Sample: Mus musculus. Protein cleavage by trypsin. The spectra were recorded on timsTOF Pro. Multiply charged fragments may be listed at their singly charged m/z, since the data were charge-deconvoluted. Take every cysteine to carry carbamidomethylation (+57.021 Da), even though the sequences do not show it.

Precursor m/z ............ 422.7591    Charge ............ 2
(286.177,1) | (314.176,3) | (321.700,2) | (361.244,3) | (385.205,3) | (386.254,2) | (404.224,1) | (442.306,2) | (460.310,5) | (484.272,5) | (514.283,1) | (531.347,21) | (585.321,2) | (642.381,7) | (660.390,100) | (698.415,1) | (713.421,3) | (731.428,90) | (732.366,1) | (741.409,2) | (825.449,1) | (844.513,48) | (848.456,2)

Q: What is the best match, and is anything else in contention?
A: {"IAEAVK(+86.04)K": "90%"}

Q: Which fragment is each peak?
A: y2 at 361.244, y3 at 460.310, y4 at 531.347, y5 at 660.390, y6 at 731.428, b3 at 314.176, b4 at 385.205, b5 at 484.272, b6 at 698.415, y5-H2O at 642.381, y5-H2O 2+ at 321.700, y6-H2O at 713.421, a3 at 286.177, precursor at 844.513, int EAVK(+86.04) at 514.283

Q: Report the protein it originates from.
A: Alpha-1-antitrypsin 1-1 (Serpina1a, P07758), residues 187 to 193; the same sequence is also encoded elsewhere (other genes: 2).

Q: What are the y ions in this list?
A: y2, y3, y4, y5 and y6.